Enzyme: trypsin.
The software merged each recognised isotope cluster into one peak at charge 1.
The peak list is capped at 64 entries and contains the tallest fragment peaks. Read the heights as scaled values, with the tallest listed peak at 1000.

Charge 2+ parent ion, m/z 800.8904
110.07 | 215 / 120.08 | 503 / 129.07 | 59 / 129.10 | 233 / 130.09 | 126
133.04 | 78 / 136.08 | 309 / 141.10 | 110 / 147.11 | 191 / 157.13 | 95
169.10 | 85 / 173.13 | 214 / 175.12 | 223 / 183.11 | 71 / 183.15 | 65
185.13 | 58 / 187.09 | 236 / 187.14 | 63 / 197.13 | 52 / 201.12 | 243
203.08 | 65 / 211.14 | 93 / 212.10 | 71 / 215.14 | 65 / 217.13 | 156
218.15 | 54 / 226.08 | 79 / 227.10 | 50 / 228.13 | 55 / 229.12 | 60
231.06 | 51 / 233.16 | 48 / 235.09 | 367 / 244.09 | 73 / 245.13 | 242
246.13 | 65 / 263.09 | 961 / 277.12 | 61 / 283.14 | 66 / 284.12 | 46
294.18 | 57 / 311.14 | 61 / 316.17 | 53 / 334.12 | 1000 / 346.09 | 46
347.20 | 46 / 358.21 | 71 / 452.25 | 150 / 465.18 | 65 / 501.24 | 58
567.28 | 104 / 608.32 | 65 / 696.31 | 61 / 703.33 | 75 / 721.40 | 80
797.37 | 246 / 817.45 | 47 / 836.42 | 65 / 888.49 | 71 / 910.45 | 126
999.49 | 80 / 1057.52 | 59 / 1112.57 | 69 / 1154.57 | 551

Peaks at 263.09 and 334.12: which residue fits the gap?
The gap amounts to 71.03; the matching residue is alanine (A) at residue mass 71.04.

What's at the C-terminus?
Lysine [K].

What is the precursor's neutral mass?
1599.766 Da, i.e. (m/z − 1.00728) × 2.

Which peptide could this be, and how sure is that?
MMALPFITEDTGFK 0.99

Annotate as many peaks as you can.
334.12 (b3+), 263.09 (b2+), 1154.57 (y10+), 120.08 (imm F), 235.09 (a2+), 797.37 (y7+), 245.13 (internal PF), 129.10 (y1-H2O+), 147.11 (y1+), 217.13 (internal PF-CO), 452.25 (y4+), 130.09 (y1-NH3+), 910.45 (y8+), 567.28 (y5+), 157.13 (internal AL-CO), 211.14 (internal LP), 703.33 (internal PFITED), 358.21 (internal LPF), 183.15 (internal LP-CO), 215.14 (internal IT), 203.08 (internal MA), 187.14 (internal IT-CO), 696.31 (y6+), 1057.52 (y9+), 185.13 (internal AL), 294.18 (y2+), 316.17 (internal MAL), 197.13 (internal IT-H2O)

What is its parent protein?
Integrator complex subunit 9 (LOC118278270, A0A2H1WHU2, Spodoptera frugiperda), residues 108 to 121; number of other genes with the same peptide: 1.

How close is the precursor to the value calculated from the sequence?
The m/z calculates to 800.8911, so the error is -0.9 ppm.

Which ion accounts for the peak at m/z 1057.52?
m/z: 1057.52 | Ion: y9+ | Description: the last 9 residues (FITEDTGFK), charge 1+

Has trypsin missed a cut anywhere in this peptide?
None.